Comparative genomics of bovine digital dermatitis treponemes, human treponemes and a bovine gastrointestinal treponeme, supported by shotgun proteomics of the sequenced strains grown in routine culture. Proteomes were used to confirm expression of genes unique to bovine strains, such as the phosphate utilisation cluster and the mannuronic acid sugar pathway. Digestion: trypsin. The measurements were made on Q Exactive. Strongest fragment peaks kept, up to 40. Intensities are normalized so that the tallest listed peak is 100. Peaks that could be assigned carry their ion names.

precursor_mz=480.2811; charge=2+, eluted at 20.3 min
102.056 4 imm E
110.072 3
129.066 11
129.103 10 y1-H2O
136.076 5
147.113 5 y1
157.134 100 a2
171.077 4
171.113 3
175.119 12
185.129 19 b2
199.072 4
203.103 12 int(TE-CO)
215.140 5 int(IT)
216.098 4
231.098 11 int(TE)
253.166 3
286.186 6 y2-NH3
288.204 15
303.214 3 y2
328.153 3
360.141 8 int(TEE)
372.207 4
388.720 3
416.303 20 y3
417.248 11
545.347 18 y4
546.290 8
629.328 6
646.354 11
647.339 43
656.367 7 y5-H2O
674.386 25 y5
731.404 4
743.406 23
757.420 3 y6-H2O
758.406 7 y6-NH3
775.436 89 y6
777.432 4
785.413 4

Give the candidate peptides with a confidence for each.
AITEEIRK
How sure: very strong, 99%

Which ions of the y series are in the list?
y1, y2, y3, y4, y5 and y6.